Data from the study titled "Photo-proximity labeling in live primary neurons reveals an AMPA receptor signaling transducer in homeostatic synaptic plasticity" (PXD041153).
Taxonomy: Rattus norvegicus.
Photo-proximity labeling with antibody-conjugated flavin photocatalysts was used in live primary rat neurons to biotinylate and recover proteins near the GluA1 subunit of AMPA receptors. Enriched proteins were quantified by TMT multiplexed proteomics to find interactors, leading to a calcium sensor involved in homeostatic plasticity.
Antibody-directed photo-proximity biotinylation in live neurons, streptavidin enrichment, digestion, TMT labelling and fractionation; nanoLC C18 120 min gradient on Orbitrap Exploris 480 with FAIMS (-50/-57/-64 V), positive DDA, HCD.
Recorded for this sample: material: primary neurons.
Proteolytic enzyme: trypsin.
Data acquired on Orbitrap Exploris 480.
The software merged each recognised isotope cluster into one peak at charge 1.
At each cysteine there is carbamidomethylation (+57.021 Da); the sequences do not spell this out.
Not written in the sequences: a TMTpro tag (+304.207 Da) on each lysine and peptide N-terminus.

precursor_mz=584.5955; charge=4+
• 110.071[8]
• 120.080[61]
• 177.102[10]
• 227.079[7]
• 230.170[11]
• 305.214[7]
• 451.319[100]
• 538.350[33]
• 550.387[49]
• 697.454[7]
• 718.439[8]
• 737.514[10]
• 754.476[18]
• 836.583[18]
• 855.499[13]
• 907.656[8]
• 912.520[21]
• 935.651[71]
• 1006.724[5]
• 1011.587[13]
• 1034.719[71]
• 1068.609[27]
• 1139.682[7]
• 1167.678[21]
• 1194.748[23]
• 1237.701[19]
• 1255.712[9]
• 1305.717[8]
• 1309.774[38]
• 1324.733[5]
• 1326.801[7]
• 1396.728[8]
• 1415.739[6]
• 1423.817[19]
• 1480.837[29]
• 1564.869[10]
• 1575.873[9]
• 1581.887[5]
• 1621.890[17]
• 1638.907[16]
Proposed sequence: KVVVCDNGTGFVK - 99%
Modifications: only the fixed ones; Monoisotopic mass: 2334.3551 Da; Mass error: -1.0 ppm; Explained intensity: 70%; Cleavages seen: 12 of 12; Protein match: Actin-related protein 2 (Actr2, Q5M7U6); Position in protein: 7-19; Protein's organism: Rattus norvegicus; Order not fixed by the main ion series: none
Ion assignments: 451.32 -> y1, 550.39 -> y2, 697.45 -> y3, 754.48 -> y4, 737.51 -> b1, 836.58 -> b2, 935.65 -> b3, 1034.72 -> b4, 1194.75 -> b5, 1309.77 -> b6, 1423.82 -> b7, 1480.84 -> b8, 1581.89 -> b9, 1638.91 -> b10, 1564.87 -> b9-NH3, 1621.89 -> b10-NH3, 907.66 -> a3, 1006.72 -> a4, 120.08 -> F immonium, 305.21 -> intact tag